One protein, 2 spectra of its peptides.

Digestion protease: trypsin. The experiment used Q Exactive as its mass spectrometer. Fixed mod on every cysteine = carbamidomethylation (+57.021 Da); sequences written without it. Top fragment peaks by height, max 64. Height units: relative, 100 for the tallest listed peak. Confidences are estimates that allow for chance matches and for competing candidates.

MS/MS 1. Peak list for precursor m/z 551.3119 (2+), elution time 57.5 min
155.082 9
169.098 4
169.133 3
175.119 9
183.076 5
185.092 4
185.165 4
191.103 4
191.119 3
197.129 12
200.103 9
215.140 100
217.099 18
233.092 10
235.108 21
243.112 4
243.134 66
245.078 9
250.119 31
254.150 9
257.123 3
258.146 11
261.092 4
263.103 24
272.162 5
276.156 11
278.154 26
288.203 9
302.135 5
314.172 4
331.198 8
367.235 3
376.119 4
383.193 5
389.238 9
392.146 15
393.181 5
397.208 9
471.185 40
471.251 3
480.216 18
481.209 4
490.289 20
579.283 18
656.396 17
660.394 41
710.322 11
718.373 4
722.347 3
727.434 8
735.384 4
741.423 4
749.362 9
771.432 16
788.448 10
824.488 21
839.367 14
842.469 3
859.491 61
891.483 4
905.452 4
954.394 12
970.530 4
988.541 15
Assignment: LEAQGLTLEK
Certainty: 99%
Other possibilities: n/a
Annotation: 200.103 internal-AQ | 215.140 a2 | 243.134 b2 | 254.150 internal-GLT-H2O | 257.123 internal-AQG | 258.146 y2-H2O | 272.162 internal-GLT | 276.156 y2 | 314.172 b3 | 389.238 y3 | 490.289 y4 | 660.394 y6 | 771.432 y7-NH3 | 788.448 y7 | 842.469 y8-NH3 | 859.491 y8 | 970.530 y9-H2O | 988.541 y9
Likely interfering peptide: FDEMVSDMK, 2+, precursor 551.23. Ions: 263.103 b2 | 278.154 y2 | 392.146 b3 | 393.181 y3 | 480.216 y4 | 579.283 y5 | 710.322 y6 | 839.367 y7 | 954.394 y8

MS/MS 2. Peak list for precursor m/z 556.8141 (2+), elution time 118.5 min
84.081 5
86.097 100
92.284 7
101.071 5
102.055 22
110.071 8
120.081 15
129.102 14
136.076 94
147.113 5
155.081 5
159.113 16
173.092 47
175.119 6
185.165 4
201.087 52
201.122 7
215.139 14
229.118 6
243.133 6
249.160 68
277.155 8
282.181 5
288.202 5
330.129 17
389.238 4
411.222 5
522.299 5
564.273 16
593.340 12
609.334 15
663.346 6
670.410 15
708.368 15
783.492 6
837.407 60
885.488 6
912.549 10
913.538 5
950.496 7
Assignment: AEELLPALEK
Certainty: 99%
Other possibilities: n/a
Annotation: 84.081 Imm-K-NH3 | 86.097 Imm-L/I | 102.055 Imm-E | 129.102 y1-H2O | 147.113 y1 | 173.092 a2 | 201.087 b2 | 282.181 internal-LPA | 330.129 b3 | 389.238 y3 | 411.222 internal-PALE | 670.410 y6 | 783.492 y7 | 912.549 y8

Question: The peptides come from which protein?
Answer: Uncharacterized protein (THAPSDRAFT_1953, B8BSE1, Thalassiosira pseudonana).

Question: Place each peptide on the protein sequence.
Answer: LEAQGLTLEK (119-128), AEELLPALEK (129-138).

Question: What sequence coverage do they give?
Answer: 20 of its 237 residues (8%).